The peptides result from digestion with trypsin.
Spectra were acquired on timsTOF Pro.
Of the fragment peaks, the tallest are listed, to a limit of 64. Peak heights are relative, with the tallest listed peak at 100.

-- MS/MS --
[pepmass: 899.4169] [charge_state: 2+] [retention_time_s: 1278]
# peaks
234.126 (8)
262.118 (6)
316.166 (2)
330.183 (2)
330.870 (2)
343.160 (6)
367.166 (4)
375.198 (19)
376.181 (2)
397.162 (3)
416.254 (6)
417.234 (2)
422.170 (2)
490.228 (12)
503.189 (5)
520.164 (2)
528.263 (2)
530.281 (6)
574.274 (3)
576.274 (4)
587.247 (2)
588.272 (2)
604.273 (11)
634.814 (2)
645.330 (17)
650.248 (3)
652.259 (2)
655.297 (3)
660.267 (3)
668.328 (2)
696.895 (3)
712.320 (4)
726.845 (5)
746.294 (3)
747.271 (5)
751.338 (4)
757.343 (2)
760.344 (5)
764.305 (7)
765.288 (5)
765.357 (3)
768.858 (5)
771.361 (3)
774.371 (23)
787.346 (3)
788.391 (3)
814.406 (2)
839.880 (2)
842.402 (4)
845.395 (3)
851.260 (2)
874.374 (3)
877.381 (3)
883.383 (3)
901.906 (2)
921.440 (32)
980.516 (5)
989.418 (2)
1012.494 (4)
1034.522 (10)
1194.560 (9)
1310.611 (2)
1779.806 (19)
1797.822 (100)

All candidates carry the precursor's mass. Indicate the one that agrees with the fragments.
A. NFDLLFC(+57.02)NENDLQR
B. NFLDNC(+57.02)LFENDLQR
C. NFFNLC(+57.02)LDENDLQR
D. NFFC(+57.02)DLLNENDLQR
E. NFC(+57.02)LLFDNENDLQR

Option B.

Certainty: high, 99%
Peak annotations: 234.126 [a2+], 262.118 [b2+], 343.160 [internal-LDN], 375.198 [b3+], 416.254 [y3+], 490.228 [b4+], 503.189 [internal-LDNC(+57.02)], 576.274 [a5+], 587.247 [b5-NH3+], 604.273 [b5+], 645.330 [y5+], 712.320 [y11++], 746.294 [b6-H2O+], 747.271 [b6-NH3+], 757.343 [y6-NH3+], 760.344 [y12-NH3++], 764.305 [b6+], 768.858 [y12++], 774.371 [y6+], 842.402 [y13++], 877.381 [b7+], 921.440 [y7+], 1034.522 [y8+], 1194.560 [y9+], 1797.822 [p+]